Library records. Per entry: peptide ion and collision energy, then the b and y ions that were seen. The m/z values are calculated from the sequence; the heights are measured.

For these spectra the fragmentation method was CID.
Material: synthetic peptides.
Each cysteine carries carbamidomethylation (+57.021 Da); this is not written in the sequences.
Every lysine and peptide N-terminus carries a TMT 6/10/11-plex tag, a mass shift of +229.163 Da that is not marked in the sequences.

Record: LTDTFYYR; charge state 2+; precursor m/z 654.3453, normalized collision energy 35
338.182|3 [y2+]  343.254|10 [b1+]  444.302|4 [b2+]  483.222|1 [y7++]
501.246|4 [y3+]  559.329|100 [b3+]  648.314|2 [y4+]  660.377|4 [b4+]
749.362|95 [y5+]  807.445|20 [b5+]  864.389|6 [y6+]  965.436|18 [y7+]
970.508|24 [b6+]  1133.572|12 [b7+]

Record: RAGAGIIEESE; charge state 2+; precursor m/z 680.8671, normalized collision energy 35
235.092|5 [y2+]  321.698|3 [b5++]  364.135|5 [y3+]  378.240|7 [b6++]
386.271|4 [b1+]  434.782|13 [b7++]  457.308|5 [b2+]  493.178|3 [y4+]
499.303|68 [b8++]  514.330|2 [b3+]  563.825|100 [b9++]  585.367|11 [b4+]
606.262|2 [y5+]  607.341|77 [b10++]  642.388|4 [b5+]  755.473|11 [b6+]
868.557|14 [b7+]  904.426|1 [y9+]  997.599|13 [b8+]  1126.642|8 [b9+]

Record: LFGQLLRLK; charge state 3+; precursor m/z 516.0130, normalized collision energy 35
188.642|3 [y1++]  323.234|3 [y3++]  343.254|20 [b1+]  376.276|58 [y1+]
379.776|4 [y4++]  436.318|4 [y5++]  489.360|77 [y2+]  490.323|38 [b2+]
500.347|3 [y6++]  529.340|61 [b7++]  547.344|11 [b3+]  585.882|18 [b8++]
602.392|100 [y8++]  645.461|2 [y3+]  675.403|52 [b4+]  758.545|1 [y4+]
788.487|43 [b5+]  871.629|1 [y5+]  901.571|7 [b6+]  1057.672|1 [b7+]

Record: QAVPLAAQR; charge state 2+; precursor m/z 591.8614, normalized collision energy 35
175.119|8 [y1+]  303.178|1 [y2+]  358.229|34 [b1+]  374.215|2 [y3+]
429.266|45 [b2+]  445.252|5 [y4+]  528.334|99 [b3+]  558.336|7 [y5+]
625.387|1 [b4+]  655.389|100 [y6+]  738.471|20 [b5+]  754.457|29 [y7+]
809.508|23 [b6+]  825.494|60 [y8+]  880.545|21 [b7+]  1008.604|20 [b8+]

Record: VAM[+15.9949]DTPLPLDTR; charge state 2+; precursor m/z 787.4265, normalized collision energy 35
276.167|71 [y2+]  329.239|7 [b1+]  601.330|14 [y5+]  662.338|57 [b4+]
763.386|14 [b5+]  811.467|14 [y7+]  912.515|100 [y8+]  973.523|21 [b7+]
1245.614|7 [y11+]  1298.686|86 [b10+]

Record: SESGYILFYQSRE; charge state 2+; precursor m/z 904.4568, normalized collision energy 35
304.162|1 [y2+]  317.202|10 [b1+]  391.194|6 [y3+]  446.245|34 [b2+]
519.252|13 [y4+]  528.280|1 [y8++]  533.277|16 [b3+]  638.322|1 [y10++]
682.315|1 [y5+]  753.362|91 [b5+]  829.384|57 [y6+]  830.930|91 [b12++]
866.446|100 [b6+]  942.468|54 [y7+]  979.530|97 [b7+]  1055.552|33 [y8+]
1126.598|67 [b8+]  1218.615|13 [y9+]  1275.637|31 [y10+]  1289.661|25 [b9+]
1362.669|60 [y11+]  1417.720|15 [b10+]  1491.711|24 [y12+]  1504.752|6 [b11+]

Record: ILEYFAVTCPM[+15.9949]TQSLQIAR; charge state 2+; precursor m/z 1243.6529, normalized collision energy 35
456.338|11 [b2+]  585.381|44 [b3+]  687.415|11 [y6+]  748.444|50 [b4+]
815.473|6 [y7+]  895.513|61 [b5+]  916.521|6 [y8+]  966.550|94 [b6+]
1065.618|100 [b7+]  1160.609|39 [y10+]  1166.666|39 [b8+]  1320.640|28 [y11+]
1326.697|11 [b9+]  1421.688|56 [y12+]  1423.749|6 [b10+]  1520.756|22 [y13+]
1591.793|22 [y14+]  1738.861|11 [y15+]  1901.925|11 [y16+]